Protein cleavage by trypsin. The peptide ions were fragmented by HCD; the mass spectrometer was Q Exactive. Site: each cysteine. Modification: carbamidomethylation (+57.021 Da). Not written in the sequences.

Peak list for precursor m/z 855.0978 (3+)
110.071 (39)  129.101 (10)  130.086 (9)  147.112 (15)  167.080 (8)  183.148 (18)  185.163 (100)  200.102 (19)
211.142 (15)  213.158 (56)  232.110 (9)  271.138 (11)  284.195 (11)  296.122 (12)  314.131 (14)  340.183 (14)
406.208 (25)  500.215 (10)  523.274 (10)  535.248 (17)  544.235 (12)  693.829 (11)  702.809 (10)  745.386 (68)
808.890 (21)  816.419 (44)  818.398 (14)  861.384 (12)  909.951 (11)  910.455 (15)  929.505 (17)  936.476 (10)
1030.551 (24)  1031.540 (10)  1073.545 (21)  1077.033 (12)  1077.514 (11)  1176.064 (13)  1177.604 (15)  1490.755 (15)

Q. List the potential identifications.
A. IVAQATHSQHPSEFTIAPIECVK
Est. probability: 99%
Next best: none

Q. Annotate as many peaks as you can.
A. 147.11 [y(1)]; 406.21 [y(3)]; 535.25 [y(4)]; 745.39 [y(6)]; 816.42 [y(7)]; 929.51 [y(8)]; 1030.55 [y(9)]; 1177.60 [y(10)]; 1490.76 [y(13)]; 1176.06 [y(21)^2+]; 213.16 [b(2)]; 284.20 [b(3)]; 936.48 [b(9)]; 1073.55 [b(10)]; 693.83 [b(13)^2+]; 909.95 [b(17)^2+]; 129.10 [y(1)-H2O]; 130.09 [y(1)-NH3]; 808.89 [b(15)-H2O^2+]; 185.16 [a(2)]; 183.15 [internal-PI-CO]; 200.10 [internal-AQ]; 211.14 [internal-PI]; 271.14 [internal-AQA]; 296.12 [internal-PSE-H2O]; 314.13 [internal-PSE]; 340.18 [internal-PIE]; 500.22 [internal-PIEC]; 110.07 [immonium H]; 910.46 [b(17)^2+ 13C]

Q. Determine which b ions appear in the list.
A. b2, b3, b9, b10, b13 and b17.

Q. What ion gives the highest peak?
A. That peak, m/z 185.163, is a(2): the first 2 residues (IV), charge 1+, minus CO.

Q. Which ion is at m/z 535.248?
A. The ion y(4) accounts for m/z 535.248: the last 4 residues (ECVK), charge 1+.